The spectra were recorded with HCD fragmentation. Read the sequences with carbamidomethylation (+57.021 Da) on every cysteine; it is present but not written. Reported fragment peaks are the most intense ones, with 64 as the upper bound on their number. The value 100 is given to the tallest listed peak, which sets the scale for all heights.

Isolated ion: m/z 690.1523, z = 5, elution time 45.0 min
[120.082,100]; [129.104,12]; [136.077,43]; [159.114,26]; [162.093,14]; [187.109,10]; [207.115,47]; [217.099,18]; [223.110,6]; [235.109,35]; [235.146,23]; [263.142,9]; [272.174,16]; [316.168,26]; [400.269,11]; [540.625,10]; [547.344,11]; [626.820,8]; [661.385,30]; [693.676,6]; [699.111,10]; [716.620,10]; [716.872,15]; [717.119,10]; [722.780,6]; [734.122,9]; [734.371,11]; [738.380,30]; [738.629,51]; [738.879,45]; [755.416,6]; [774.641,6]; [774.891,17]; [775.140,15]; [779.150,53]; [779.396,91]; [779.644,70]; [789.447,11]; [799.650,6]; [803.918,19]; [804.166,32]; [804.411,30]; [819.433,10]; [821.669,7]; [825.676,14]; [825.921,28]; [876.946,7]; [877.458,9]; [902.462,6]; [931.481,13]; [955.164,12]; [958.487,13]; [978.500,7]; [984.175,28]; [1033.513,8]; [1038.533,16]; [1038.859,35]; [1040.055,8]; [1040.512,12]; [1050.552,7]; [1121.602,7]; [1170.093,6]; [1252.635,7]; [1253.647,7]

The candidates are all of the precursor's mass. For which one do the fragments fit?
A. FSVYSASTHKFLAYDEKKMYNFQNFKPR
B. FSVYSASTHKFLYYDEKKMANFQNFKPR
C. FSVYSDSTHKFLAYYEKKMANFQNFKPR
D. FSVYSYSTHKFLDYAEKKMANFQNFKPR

FSVYSASTHKFLYYDEKKMANFQNFKPR, listed as B.

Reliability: secure, 99%
Fragment matches: immonium F (120.082) | immonium Y (136.077) | a2 (207.115) | b2-H2O (217.099) | b2 (235.109) | y2 (272.174) | b3-H2O (316.168) | y3 (400.269) | y4 (547.344) | y10++ (626.820) | y5 (661.385) | y16+++ (693.676) | y6 (789.447) | y13++ (819.433) | y14++ (876.946) | y21+++ (902.462) | y22+++ (931.481) | y23+++ (955.164) | y15++ (958.487) | y24+++ (984.175) | y8-NH3 (1033.513) | y25+++ (1038.533) | y25+++ isotope (1038.859) | y8 (1050.552) | y9 (1121.602) | y18++ (1170.093) | y10 (1252.635) | y10 isotope (1253.647)